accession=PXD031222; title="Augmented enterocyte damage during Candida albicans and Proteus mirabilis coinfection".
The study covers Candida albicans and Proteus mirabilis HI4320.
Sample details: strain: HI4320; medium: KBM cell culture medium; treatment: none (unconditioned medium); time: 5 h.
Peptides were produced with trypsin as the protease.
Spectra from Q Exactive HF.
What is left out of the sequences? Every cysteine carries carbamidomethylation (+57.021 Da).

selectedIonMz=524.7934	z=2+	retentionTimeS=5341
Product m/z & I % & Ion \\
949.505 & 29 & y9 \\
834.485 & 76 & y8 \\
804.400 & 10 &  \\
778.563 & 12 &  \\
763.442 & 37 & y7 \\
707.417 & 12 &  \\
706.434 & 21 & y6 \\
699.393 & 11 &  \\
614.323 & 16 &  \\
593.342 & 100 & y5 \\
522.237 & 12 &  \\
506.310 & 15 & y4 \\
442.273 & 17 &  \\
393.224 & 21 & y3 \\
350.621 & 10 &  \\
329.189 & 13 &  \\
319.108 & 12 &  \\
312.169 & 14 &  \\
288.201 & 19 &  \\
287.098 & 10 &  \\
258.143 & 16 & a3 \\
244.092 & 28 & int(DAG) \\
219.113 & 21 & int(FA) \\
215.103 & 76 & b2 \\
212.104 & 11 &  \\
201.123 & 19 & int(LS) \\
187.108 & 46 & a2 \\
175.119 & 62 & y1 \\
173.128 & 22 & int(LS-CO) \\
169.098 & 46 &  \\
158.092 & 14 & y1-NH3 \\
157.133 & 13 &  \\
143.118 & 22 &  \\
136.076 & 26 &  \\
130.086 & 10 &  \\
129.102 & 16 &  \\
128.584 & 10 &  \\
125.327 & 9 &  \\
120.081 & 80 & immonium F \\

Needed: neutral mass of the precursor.
1047.572 Da, the result of (m/z minus 1.00728) times 2.

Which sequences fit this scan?
VDAGLSLFAR (prob. 99%)

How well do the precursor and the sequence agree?
Calc. m/z 524.7929, error +0.9 ppm.